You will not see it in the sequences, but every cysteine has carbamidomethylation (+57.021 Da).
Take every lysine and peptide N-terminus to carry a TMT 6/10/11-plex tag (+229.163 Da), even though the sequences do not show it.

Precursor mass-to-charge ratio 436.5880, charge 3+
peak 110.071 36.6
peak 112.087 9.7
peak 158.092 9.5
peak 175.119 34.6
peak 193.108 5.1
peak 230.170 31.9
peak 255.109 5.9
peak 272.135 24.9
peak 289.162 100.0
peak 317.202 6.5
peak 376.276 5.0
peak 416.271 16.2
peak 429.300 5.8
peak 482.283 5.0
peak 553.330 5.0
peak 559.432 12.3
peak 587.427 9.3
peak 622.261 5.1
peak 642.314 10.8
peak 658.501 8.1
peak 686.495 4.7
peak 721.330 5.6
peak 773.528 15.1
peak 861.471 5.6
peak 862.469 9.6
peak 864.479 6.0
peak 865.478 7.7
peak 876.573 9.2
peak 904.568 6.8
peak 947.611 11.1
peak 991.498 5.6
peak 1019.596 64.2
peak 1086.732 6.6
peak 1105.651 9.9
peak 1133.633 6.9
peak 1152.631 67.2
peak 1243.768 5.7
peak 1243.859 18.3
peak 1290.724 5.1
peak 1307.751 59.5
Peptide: KVSMDNR (confident, 99%)
PTMs: only the fixed ones
Calculated monoisotopic mass: 1306.7433 Da
Share of listed intensity explained: 63%
Cleavages seen: 6 of 6
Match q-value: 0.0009
Organism: Homo sapiens
Measured neutral mass: 1306.742 Da
Residues whose order the peaks leave open: none
Assignments:
- imm R-NH3, 112.087
- y1-NH3, 158.092
- y1, 175.119
- tag ion, 230.170
- y2-NH3, 272.135
- y2, 289.162
- a1, 559.432
- b1, 587.427
- y5, 622.261
- a2, 658.501
- b2, 686.495
- y6, 721.330
- b3, 773.528
- a4, 876.573
- b4, 904.568
- b5, 1019.596
- a6, 1105.651
- b6, 1133.633
- p, 1307.751

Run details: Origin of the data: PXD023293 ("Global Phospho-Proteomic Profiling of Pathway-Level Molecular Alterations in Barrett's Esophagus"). The sample material stems from Homo sapiens. Conditions of this sample: material: esophageal biopsy; multiplexed: Barrett's esophagus, paired adjacent normal and non-Barrett's control biopsies. enzyme=trypsin. These spectra were measured on Q Exactive HF-X. The software merged each recognised isotope cluster into one peak at charge 1.